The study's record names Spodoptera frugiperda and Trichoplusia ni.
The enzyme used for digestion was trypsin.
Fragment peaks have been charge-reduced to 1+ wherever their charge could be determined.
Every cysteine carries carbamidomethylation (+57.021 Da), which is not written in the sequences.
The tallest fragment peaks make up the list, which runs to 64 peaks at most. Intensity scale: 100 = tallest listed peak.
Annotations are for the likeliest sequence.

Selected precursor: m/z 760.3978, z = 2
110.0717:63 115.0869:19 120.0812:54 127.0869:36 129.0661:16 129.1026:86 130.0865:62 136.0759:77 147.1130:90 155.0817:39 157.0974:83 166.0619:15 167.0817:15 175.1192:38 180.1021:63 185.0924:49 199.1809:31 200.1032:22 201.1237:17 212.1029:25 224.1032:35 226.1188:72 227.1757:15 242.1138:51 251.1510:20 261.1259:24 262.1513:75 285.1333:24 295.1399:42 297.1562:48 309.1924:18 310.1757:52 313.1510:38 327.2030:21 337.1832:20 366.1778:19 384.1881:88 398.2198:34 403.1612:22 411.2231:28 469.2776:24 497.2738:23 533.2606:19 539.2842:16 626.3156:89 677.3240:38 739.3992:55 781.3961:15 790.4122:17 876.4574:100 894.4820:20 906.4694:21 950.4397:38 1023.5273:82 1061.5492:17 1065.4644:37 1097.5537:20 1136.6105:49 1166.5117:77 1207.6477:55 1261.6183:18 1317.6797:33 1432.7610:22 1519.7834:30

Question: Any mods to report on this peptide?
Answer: No modifications to list.

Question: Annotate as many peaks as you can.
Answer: 147.1130 = y1 | 310.1757 = y2 | 411.2231 = y3 | 539.2842 = y4 | 626.3156 = y5 | 739.3992 = y6 | 876.4574 = y7 | 1023.5273 = y8 | 1136.6105 = y9 | 1207.6477 = y10 | 1432.7610 = y12 | 185.0924 = b2 | 313.1510 = b3 | 384.1881 = b4 | 497.2738 = b5 | 781.3961 = b7 | 894.4820 = b8 | 129.1026 = y1-18 | 130.0865 = y1-17 | 167.0817 = b2-18 | 295.1399 = b3-18 | 366.1778 = b4-18 | 157.0974 = a2 | 469.2776 = a5 | 1519.7834 = precursor | 200.1032 = QA internal | 201.1237 = LS internal | 226.1188 = PQ internal | 251.1510 = HL internal | 285.1333 = FH internal | 297.1562 = PQA internal | 398.2198 = LFH internal | 110.0717 = immonium H | 120.0812 = immonium F | 136.0759 = immonium Y

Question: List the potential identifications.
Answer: SPQALFHLSQTYK
Probability: 0.99
Not ruled out: none

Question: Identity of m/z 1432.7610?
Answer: m/z: 1432.7610 | Ion: y12 | Description: the last 12 residues (PQALFHLSQTYK), charge 1+

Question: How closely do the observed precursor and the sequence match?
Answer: Expected m/z 760.3988; deviation -1.3 ppm.

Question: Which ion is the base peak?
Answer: The signal at m/z 876.4574 corresponds to y7, namely the last 7 residues (HLSQTYK), charge 1+.

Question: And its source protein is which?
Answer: E3 SUMO-protein ligase RanBP2 (LOC118263103, A0A9R0EG43, Spodoptera frugiperda), residues 677 to 689 (shared; other genes: 1).